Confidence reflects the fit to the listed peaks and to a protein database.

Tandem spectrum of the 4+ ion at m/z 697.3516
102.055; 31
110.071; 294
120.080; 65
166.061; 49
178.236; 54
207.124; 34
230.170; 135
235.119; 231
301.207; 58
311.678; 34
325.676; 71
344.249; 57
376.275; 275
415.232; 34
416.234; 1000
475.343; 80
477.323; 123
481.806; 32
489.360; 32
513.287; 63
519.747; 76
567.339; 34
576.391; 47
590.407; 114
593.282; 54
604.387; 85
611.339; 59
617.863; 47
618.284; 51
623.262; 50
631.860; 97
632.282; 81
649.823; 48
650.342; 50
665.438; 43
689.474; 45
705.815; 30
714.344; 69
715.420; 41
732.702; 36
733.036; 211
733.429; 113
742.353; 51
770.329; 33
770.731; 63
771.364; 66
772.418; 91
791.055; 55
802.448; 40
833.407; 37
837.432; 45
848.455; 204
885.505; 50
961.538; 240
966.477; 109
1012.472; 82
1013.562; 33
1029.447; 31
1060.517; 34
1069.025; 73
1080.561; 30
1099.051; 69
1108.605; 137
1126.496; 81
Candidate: (tmt)-ADPHLC(cam)DFLENHFLDEEVK(tmt)
Confidence: 0.99
PTMs: a TMT 6/10/11-plex tag on the N-terminus, carbamidomethylation on C6 and a TMT 6/10/11-plex tag on K19 | Theoretical neutral mass: 2785.3787 Da | Explained intensity: 64% | Backbone bonds with an ion: 16 of 18 | Observed mass: 2785.377 Da | Order not fixed by the main ion series: L5-D7
Assignments: 102.055 [Imm-E], 110.071 [Imm-H], 120.080 [Imm-F], 207.124 [int. PH-28], 230.170 [tag ion], 235.119 [int. PH], 301.207 [b1], 325.676 [b4^2], 376.275 [y1], 416.234 [b2], 475.343 [y2], 513.287 [b3], 519.747 [b7^2], 593.282 [b8^2], 604.387 [y3], 623.262 [int. PHLC(cam)D], 649.823 [b9^2], 650.342 [b4], 714.344 [b10^2], 715.420 [y4-18], 733.429 [y4], 770.329 [int. PHLC(cam)DF], 771.364 [b11^2], 791.055 [y17^3], 848.455 [y5], 961.538 [y6], 1060.517 [y15-17^2], 1069.025 [y15^2], 1108.605 [y7]
Apparently also in the isolation window: (tmt)-WLQDLQEENESLK(tmt), 3+, precursor 697.38. Ions: 489.360 [y2], 576.391 [y3], 772.418 [b4], 885.505 [b5], 1013.562 [b6]

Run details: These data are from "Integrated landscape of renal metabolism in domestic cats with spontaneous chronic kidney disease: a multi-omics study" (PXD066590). The sample was taken from Felis catus. Sample conditions: material: kidney medulla. Peptides were produced with trypsin as the protease. The measurements were made on Orbitrap Fusion Lumos.